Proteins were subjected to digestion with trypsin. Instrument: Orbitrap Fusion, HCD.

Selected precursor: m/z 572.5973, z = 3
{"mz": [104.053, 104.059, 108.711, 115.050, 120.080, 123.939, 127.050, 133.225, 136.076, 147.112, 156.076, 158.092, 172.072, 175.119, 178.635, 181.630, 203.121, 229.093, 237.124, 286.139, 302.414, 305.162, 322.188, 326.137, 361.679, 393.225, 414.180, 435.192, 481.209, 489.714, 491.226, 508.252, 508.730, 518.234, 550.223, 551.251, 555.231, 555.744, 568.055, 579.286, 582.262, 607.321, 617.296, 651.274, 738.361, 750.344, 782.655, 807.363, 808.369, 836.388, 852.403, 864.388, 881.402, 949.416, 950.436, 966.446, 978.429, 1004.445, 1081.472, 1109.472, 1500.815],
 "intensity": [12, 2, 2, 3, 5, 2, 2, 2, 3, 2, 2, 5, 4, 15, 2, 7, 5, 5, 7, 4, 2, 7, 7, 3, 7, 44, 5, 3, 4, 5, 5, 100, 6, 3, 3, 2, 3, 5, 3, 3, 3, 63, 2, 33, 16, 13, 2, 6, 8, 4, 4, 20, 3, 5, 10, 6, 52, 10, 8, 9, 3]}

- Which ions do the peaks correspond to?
  175.119 is y1+, 322.188 is y2+, 393.225 is y3+, 508.252 is y4+, 607.321 is y5+, 738.361 is y6+, 852.403 is y7+, 966.446 is y9+, 651.274 is b5+, 326.137 is b5++, 750.344 is b6+, 807.363 is b7+, 864.388 is b8+, 978.429 is b9+, 489.714 is b9++, 1109.472 is b10+, 158.092 is y1-NH3+, 305.162 is y2-NH3+, 491.226 is y4-NH3+, 949.416 is y9-NH3+, 582.262 is y11-NH3++, 518.234 is b4-H2O+, 481.209 is b9-NH3++, 237.124 is a2+, 836.388 is a8+, 950.436 is a9+, 1081.472 is a10+, 115.050 is int GG, 172.072 is int GN, 229.093 is int GGN, 286.139 is int VDA, 550.223 is int YRDD, 104.053 is imm(M), 120.080 is imm(F), 136.076 is imm(Y)

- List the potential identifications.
  TYRDDVGGNMVDAFR 99%